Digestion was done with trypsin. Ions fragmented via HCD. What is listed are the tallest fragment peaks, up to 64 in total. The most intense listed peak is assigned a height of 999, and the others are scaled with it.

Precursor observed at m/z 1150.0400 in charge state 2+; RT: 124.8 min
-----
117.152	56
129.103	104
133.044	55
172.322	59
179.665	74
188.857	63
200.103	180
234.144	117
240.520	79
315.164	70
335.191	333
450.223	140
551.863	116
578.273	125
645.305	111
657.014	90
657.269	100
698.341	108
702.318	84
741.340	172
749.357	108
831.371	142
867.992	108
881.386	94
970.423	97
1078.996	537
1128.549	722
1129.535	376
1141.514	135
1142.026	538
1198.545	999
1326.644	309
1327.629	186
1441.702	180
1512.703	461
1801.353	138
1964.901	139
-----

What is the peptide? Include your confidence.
{"(+43.01)-VGVGTC(+57.02)GIADKPMTQYQDTSK": 0.99}

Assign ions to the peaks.
129.10 -> y1-H2O | 133.04 -> imm(C(cam)) | 200.10 -> b2 | 234.14 -> y2 | 315.16 -> internal ADK | 335.19 -> y3 | 450.22 -> y4 | 578.27 -> y5 | 741.34 -> y6 | 1079.00 -> y20²⁺ | 1141.51 -> precursor-NH3²⁺ | 1198.55 -> y10 | 1326.64 -> y11 | 1512.70 -> y13 | 1964.90 -> b18

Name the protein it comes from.
Survival of motor neuron-related-splicing factor 30 (SMNDC1, O75940), residues 209 to 229.

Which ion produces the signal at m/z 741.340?
The signal at m/z 741.340 is annotated y6: the last 6 residues (YQDTSK), charge 1+.